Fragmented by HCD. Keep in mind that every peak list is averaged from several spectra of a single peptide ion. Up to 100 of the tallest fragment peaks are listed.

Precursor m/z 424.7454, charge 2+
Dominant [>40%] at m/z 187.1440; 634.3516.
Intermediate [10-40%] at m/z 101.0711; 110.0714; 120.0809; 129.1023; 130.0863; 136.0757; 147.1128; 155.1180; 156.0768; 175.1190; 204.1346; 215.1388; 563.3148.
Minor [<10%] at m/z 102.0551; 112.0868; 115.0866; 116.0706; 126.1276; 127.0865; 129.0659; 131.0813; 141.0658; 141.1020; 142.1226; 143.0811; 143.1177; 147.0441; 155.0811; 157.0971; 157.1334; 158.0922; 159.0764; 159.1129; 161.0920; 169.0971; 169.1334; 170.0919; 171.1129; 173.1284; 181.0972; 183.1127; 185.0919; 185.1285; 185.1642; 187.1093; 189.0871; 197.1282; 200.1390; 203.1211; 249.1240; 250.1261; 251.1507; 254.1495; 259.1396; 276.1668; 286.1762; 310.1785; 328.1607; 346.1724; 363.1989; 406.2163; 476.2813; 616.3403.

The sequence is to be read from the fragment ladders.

Taking the precursor at m/z 424.7454 with its charge of 2+, we get a neutral mass of 847.476 Da.

From the C-terminus, the y series, with water plus one proton (19.018) as its origin:
y1 175.1190: +156.1012 = R
y2 276.1668: +101.0478 = T
y3 363.1989: +87.0321 = S
y4 476.2813: +113.0824 = L/I
y5 563.3148: +87.0335 = S
y6 634.3516: +71.0368 = A
From: last y ion; to: whole peptide (MH+); difference: 214.13 = a gap (could be L/I + T, in either order)

Reading the b ions from the N-terminus, with a proton (1.007) as the start:
b2 215.1388: +214.1315 = a gap (could be L/I + T, in either order)
b3 286.1762: +71.0374 = A

Reading, N- to C-terminus: [214.1315 Da]ASLSTR (unresolved stretches are given as masses). Mass does not tell L from I, so L stands for either.

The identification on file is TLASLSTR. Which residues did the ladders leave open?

Gap 214.1315 -> TL (214.132)
Its calculated mass is 847.476 Da, and the precursor gives 847.476.

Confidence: 0.99
Annotation: 187.1440 is a2 | 634.3516 is y6 | 175.1190 is y1 | 215.1388 is b2 | 563.3148 is y5 | 158.0922 is y1-NH3 | 197.1282 is b2-H2O | 131.0813 is int AS-CO | 363.1989 is y3 | 476.2813 is y4 | 346.1724 is y3-NH3 | 157.1334 is int LA-CO | 141.0658 is int AS-H2O | 259.1396 is y2-NH3 | 159.0764 is int AS | 112.0868 is immonium R-NH3 | 276.1668 is y2 | 189.0871 is int ST | 185.1285 is int LA | 616.3403 is y6-H2O | 286.1762 is b3 | 161.0920 is int ST-CO